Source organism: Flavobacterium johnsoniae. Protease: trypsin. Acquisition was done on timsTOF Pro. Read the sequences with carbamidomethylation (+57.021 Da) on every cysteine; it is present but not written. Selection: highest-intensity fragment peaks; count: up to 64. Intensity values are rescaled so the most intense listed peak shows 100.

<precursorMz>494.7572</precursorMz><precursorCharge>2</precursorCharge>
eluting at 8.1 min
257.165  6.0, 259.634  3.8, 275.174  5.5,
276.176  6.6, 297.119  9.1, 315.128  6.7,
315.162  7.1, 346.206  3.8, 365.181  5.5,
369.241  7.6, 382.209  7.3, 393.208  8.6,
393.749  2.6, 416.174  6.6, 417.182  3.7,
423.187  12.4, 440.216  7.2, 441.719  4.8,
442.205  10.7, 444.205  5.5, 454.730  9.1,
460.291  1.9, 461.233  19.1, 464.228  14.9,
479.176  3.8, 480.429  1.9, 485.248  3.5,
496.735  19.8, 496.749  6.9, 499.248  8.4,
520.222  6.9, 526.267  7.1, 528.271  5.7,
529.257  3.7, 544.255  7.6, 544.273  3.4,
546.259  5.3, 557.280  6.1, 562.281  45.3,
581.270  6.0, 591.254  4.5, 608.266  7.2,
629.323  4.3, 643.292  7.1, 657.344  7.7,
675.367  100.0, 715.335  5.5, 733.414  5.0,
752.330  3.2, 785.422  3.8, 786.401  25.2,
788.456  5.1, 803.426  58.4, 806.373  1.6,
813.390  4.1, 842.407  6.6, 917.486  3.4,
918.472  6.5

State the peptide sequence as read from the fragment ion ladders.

Given a precursor m/z of 494.7572 and a charge of 2+, the neutral mass equals 987.500 Da.

y ladder, starting at 19.018 for water plus a proton, read from the C-terminus:
y2 275.174: +256.156 = a mass that would fit K + Q
y3 346.206: +71.032 = A
y4 461.233: +115.027 = D
y5 562.281: +101.048 = T
y6 675.367: +113.086 = L/I
y7 803.426: +128.059 = Q
y8 917.486: +114.060 = N
Gap from the last y ion to MH+: 71.02 = A

b fragments, read from the N-terminus, starting with one proton (1.007):
b? 528.271: +527.264 = an unassigned stretch
b? 842.407: +314.136 = a mass that would fit Q + W
Subtracting water and the last b ion from MH+: 128.09 = K

The complement of y 275.174 lies 128.07 from b 842.407: Q

Sequence matched: ANQLTDAQK (theoretical mass 987.499 Da). Telling L from I takes more than these masses.

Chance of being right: 99%
Peak labels: y2 = 275.174, b3-NH3 = 297.119, internal-DAQ = 315.128, y3 = 346.206, y7-H2O^2 = 393.208, y4-NH3 = 444.205, y4 = 461.233, b5 = 528.271, y5-H2O = 544.273, y5 = 562.281, y6-H2O = 657.344, y6 = 675.367, y7-H2O = 785.422, y7-NH3 = 786.401, y7 = 803.426, b8 = 842.407, y8 = 917.486